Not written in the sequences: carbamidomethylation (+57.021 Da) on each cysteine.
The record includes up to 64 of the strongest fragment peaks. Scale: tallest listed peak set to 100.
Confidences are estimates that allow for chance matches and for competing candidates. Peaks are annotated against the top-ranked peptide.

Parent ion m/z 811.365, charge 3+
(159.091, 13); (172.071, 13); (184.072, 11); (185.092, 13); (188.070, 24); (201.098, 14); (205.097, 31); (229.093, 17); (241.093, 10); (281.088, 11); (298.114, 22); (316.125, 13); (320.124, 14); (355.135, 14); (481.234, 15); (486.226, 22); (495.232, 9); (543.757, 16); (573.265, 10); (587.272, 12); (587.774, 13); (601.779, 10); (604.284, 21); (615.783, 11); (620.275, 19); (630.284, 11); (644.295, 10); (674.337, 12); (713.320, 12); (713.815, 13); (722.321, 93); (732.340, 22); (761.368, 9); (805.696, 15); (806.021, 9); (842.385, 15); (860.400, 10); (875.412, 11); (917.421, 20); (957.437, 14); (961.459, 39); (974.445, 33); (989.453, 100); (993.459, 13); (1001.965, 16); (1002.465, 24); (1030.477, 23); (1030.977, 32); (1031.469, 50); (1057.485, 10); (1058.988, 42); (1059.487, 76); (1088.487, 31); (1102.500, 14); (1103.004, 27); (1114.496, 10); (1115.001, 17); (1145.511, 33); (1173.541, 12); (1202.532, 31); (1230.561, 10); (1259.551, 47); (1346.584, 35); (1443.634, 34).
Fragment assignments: 205.097: y1; 320.124: y2; 604.284: y5; 732.340: y6; 860.400: y7; 917.421: y8; 974.445: y9; 1031.469: y10; 1088.487: y11; 1145.511: y12; 1202.532: y13; 1259.551: y14; 630.284: y14^2; 1346.584: y15; 1443.634: y16; 722.321: y16^2; 1001.965: y22^2; 1030.477: y23^2; 1058.988: y24^2; 1102.500: y25^2; 172.071: b3; 229.093: b4; 316.125: b5; 842.385: b12; 989.453: b13; 495.232: b13^2; 543.757: b14^2; 1173.541: b15; 587.272: b15^2; 1230.561: b16; 615.783: b16^2; 644.295: b17^2; 1114.496: b28^2; 713.320: y16-H2O^2; 713.815: y16-NH3^2; 993.459: y22-NH3^2; 298.114: b5-H2O; 355.135: b6-H2O; 486.226: b13-H2O^2; 201.098: a4; 961.459: a13; 805.696: precursor-NH3^3; 185.092: internal PS; 159.091: imm. W; 587.774: b15^2 13C; 1002.465: y22^2 13C; 1030.977: y23^2 13C; 1059.487: y24^2 13C; 1103.004: y25^2 13C; 1115.001: b28^2 13C
Assignment: GGGGSGGGGR[Dimethyl]GGFPSGGGGGGGQQRAGDW
P(correct): 85%
Alternatives: nothing close
Elemental formula: C98H146N38O36
Matched intensity: 88%
Protein match: RNA-binding protein FUS (FUS, P35637)
Residues: 398-426
Order taken from the database: G8-G12, R25-G27

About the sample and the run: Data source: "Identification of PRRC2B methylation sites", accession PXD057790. The sample derives from Homo sapiens. Sample details: strain: HEK 293T; extract: chymotrypsin digest. Proteins were digested with chymotrypsin. Acquisition: HCD on Q Exactive.